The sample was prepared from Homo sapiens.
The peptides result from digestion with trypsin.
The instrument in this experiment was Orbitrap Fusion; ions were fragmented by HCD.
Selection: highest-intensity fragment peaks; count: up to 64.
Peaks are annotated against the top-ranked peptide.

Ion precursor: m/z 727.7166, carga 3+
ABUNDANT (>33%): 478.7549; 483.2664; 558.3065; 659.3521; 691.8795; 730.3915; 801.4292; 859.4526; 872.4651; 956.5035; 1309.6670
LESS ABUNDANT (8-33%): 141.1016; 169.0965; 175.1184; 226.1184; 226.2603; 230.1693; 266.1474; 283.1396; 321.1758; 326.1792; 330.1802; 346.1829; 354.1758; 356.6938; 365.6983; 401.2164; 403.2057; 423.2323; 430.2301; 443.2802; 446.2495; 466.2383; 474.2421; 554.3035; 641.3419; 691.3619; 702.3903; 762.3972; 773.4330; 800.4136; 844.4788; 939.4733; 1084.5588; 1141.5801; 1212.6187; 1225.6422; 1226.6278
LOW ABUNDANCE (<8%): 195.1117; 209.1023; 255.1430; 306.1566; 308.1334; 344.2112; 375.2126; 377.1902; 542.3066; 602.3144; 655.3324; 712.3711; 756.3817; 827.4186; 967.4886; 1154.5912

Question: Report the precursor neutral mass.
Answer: Mass (neutral) 2180.128 Da, computed as (m/z − 1.00728) × 3.

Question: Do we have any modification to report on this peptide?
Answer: Yes, it carries a TMT 6/10/11-plex tag on the N-terminus.

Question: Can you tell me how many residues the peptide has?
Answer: A total of 23 residues.

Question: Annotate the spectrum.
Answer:
- int(AP-CO), 141.10
- int(AP), 169.10
- y1, 175.12
- int(PP), 195.11
- int(AH), 209.10
- int(PAG), 226.12
- whole tag, 230.17
- int(APP), 266.15
- int(PAGG), 283.14
- int(PAH), 306.16
- b2, 344.21
- y7 2+, 346.18
- int(PAGGA), 354.18
- int(PAHA), 377.19
- int(PPAH), 403.21
- y9 2+, 430.23
- b3, 443.28
- y5-NH3, 466.24
- int(PPAHA), 474.24
- y10 2+, 478.75
- y5, 483.27
- y6, 554.30
- b4, 558.31
- b5-H2O, 641.34
- y15 2+, 655.33
- b5, 659.35
- y7, 691.36
- b6, 730.39
- y8, 762.40
- a7, 773.43
- b7, 801.43
- y9, 859.45
- b8, 872.47
- y10-NH3, 939.47
- y10, 956.50
- y12, 1084.56
- y13, 1141.58
- b12, 1154.59
- y14, 1212.62
- b13, 1225.64
- y15, 1309.67

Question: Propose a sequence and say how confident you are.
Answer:
  [TMT6plex]-GGVDTAAAPAGGAPPAHAPGPGR 99%

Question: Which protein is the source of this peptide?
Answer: EKC/KEOPS complex subunit LAGE3 (LAGE3, Q14657), residues 25 to 47.

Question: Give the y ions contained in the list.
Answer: y1, y5, y6, y7, y8, y9, y10, y12, y13, y14 and y15.

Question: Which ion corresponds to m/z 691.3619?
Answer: The signal at m/z 691.3619 corresponds to y7, namely the last 7 residues (HAPGPGR), charge 1+.